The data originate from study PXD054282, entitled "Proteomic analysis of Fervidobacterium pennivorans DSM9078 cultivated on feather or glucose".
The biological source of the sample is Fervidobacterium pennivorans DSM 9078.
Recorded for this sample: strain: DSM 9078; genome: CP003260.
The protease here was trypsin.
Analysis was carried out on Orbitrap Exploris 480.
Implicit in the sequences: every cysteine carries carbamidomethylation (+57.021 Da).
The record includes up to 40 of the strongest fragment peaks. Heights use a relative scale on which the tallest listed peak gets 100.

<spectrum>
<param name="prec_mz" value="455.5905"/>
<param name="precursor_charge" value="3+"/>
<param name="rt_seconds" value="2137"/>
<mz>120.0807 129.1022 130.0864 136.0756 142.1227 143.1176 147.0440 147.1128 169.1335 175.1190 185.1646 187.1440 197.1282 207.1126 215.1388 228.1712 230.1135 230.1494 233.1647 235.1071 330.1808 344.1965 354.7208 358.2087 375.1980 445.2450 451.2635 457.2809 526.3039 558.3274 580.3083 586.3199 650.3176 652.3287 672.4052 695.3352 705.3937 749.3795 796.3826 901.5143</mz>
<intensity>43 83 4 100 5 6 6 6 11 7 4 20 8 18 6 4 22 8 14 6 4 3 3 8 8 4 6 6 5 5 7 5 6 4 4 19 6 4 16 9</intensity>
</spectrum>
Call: YATKPVFTVKPN, secure, 99%
Modified residues: none; Chemical formula: C65H101N15O17; Calculated mass: 1363.7500 Da; Precursor error: -0.2 ppm; Cleavages seen: 7 of 11; Observed mass: 1363.750 Da; Termini: one end was not made by the enzyme
Marked peaks: [(230.1135, "y2"), (358.2087, "y3"), (457.2809, "y4"), (558.3274, "y5"), (705.3937, "y6"), (901.5143, "y8"), (451.2635, "y8^2"), (235.1071, "b2"), (344.1965, "y6-H2O^2"), (207.1126, "a2"), (169.1335, "internal-PV-CO"), (197.1282, "internal-PV"), (228.1712, "internal-VK"), (230.1494, "internal-TK"), (445.2450, "internal-PVFT"), (672.4052, "internal-PVFTVK"), (120.0807, "imm F"), (136.0756, "imm Y")]